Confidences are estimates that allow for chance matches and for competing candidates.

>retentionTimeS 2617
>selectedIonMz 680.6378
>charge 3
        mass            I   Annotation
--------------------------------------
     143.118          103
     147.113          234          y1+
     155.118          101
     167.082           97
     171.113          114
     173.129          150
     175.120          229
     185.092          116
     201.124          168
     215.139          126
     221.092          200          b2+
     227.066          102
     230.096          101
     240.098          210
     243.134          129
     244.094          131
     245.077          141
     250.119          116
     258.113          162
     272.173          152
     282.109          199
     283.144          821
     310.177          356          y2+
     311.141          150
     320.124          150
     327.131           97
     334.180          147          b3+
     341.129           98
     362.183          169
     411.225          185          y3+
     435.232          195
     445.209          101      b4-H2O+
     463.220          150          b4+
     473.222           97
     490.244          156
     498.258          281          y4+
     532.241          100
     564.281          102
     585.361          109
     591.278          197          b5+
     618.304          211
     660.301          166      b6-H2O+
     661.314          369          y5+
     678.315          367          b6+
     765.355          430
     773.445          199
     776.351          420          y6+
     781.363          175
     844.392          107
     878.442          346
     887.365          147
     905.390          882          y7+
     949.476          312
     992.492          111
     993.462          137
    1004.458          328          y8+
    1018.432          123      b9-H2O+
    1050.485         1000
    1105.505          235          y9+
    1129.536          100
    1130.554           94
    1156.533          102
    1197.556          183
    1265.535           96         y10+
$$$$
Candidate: YGLEQSPC(+57.02)TVEDYSTYK (high)
PTMs: carbamidomethylation on C8
Calculated mass: 2038.8830 Da
Error: +4.2 ppm
Backbone bonds with an ion: 15 of 16
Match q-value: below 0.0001
Residues the ladder does not order: Y1-G2
Further peaks fit a co-eluting peptide: YFGDLSNEYPR (2+, m/z 680.81): y1+ 175.120, y2+ 272.173, b2+ 311.141, y3+ 435.232, y4+ 564.281, y6+ 765.355, y7+ 878.442, y8+ 993.462, y9+ 1050.485, y10+ 1197.556

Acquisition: Digestion: trypsin. Acquired with HCD fragmentation.